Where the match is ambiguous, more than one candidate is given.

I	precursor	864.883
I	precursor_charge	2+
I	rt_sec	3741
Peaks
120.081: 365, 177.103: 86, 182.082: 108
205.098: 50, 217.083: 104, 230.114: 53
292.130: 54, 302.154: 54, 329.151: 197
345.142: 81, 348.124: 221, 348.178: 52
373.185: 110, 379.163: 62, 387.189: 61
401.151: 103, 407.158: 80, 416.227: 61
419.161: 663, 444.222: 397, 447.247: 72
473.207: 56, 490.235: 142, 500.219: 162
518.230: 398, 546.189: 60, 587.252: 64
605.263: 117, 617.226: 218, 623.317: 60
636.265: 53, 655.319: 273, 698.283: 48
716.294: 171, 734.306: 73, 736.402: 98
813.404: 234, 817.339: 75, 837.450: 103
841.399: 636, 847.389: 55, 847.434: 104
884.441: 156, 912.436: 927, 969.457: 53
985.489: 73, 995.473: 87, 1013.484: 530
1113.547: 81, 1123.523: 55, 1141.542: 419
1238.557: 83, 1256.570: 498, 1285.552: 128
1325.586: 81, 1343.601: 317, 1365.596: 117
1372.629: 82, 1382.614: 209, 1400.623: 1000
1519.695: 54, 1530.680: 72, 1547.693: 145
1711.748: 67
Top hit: RSEAPNWATQDSGFY (0.99)
PTMs: none
Elemental formula: C76H105N21O26
Bonds covered: 11 of 14
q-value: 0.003
Protein match: Eukaryotic translation initiation factor 3 subunit E (EIF3E, P60228)
Protein positions: 431-445
Protein's organism: Homo sapiens
Precursor neutral mass: 1727.751 Da
Peak annotations:
  182.082 y1
  329.151 y2
  473.207 y4
  716.294 y6
  817.339 y7
  1285.552 y11
  373.185 b3
  444.222 b4
  655.319 b6
  841.399 b7
  912.436 b8
  1013.484 b9
  1141.542 b10
  1256.570 b11
  1343.601 b12
  1400.623 b13
  1547.693 b14
  698.283 y6-H2O
  995.473 b9-H2O
  1123.523 b10-H2O
  1238.557 b11-H2O
  1325.586 b12-H2O
  1382.614 b13-H2O
  416.227 a4
  813.404 a7
  884.441 a8
  985.489 a9
  1113.547 a10
  1372.629 a13
  1519.695 a14
  177.103 int(GF-CO)
  205.098 int(GF)
  217.083 int(SE)
  230.114 int(TQ)
  292.130 int(SGF)
  345.142 int(TQD)
  407.158 int(DSGF)
  120.081 immonium F

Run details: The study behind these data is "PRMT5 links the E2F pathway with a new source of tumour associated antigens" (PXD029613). The specimen is from Homo sapiens. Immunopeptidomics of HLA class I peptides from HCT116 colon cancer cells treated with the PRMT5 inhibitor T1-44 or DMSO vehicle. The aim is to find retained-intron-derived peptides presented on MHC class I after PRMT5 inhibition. HLA class I complexes immunoprecipitated with W6/32 antibody, eluted with acetic acid, peptides separated on ProSwift RP-1S into two pooled fractions (even/odd), label-free, Orbitrap Fusion Lumos. Sample conditions: strain: HCT116; material: colon cancer cells. Protease digestion: not performed. Instrument = Orbitrap Fusion Lumos.